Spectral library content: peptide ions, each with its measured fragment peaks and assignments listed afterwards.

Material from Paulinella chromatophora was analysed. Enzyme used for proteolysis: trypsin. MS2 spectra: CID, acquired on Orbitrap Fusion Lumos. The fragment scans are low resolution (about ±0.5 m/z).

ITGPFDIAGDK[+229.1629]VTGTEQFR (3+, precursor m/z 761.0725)
530.3(41)|601.4(55)|613.3(48) "b6-H2O"|615.7(157)|631.3(48) "b6"|648.2(185) "y9^2"|665.7(65)|666.4(57)|
671.0(303) "y16^3"|672.7(39)|673.5(68)|684.1(100)|690.0(996) "y17^3"|705.3(58) "y10^2"|705.9(68)|708.6(42)|
713.7(61)|722.6(231) "b12^2"|723.7(315) "y18^3"|726.4(44) "b7-H2O"|733.8(309) "y11^2"|734.6(334)|737.3(112) "y6"|738.4(54) "y6 iso1"|
744.4(61) "b7"|769.7(550) "y12^2"|815.4(43) "b8"|826.3(380) "y13^2"|838.3(323) "y7"|839.4(160) "y7 iso1"|883.4(130) "y14^2"|884.1(164)|
937.4(101) "y8"|938.5(48) "y8 iso1"|957.4(80) "y15^2"|1005.4(69) "y16^2"|1006.2(163)|1034.5(999) "y17^2"|1084.8(161) "y18^2"|1090.2(51)
Reliability: secure